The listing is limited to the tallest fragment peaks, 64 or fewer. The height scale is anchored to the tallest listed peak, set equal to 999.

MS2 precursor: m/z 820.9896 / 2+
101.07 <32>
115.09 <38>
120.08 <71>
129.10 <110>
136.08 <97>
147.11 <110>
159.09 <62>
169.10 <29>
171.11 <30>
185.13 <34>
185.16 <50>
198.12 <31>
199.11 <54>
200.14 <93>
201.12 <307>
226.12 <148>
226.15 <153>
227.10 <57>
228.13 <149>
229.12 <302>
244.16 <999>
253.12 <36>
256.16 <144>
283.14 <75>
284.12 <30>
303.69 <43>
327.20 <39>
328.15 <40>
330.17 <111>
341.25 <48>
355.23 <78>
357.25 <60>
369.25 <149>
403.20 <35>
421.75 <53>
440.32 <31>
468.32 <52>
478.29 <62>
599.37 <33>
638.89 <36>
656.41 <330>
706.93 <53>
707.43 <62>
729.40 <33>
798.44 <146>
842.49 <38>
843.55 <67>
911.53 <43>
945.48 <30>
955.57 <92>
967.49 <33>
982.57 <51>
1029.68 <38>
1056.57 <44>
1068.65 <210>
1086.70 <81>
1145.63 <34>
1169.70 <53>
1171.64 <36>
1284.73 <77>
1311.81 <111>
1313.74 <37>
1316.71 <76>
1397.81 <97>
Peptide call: DITPQGPVHILLIPK (confidence 0.99)
PTMs: none
Chemical formula: C77H129N19O20
Calculated monoisotopic mass: 1639.9661 Da
Backbone bonds with an ion: 9 of 14
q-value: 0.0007
Residues whose order the peaks leave open: D1-I2, P4-Q5, P7-H9
Ion assignments: 147.11 is y1 +K; 244.16 is y2 +P; 357.25 is y3 +I; 1029.68 is y9; 1086.70 is y10 +G; 1311.81 is y12 +PQ; 656.41 is y12^2; 706.93 is y13^2 +T; 229.12 is b2 +DI; 330.17 is b3 +T; 945.48 is b9; 1171.64 is b11 +IL; 1284.73 is b12 +L; 1397.81 is b13 +I; 129.10 is y1-H2O; 226.15 is y2-H2O; 599.37 is y11-NH3^2; 201.12 is a2; 171.11 is internal TP-CO; 198.12 is internal PQ-CO; 199.11 is internal TP; 226.12 is internal PQ; 283.14 is internal PQG; 101.07 is imm. Q; 707.43 is y13^2 M+1

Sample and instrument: Material from Arabidopsis thaliana was analysed. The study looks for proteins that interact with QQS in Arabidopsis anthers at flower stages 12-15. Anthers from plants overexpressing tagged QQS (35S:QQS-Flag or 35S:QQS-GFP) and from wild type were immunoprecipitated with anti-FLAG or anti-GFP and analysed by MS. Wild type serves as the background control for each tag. Experimental condition: material: anthers; time: flower stage 12-15; genotype: QQS overexpression (35S:QQS-Flag); extract: anti-FLAG immunoprecipitation. Protease used: trypsin. Acquisition: HCD on LTQ.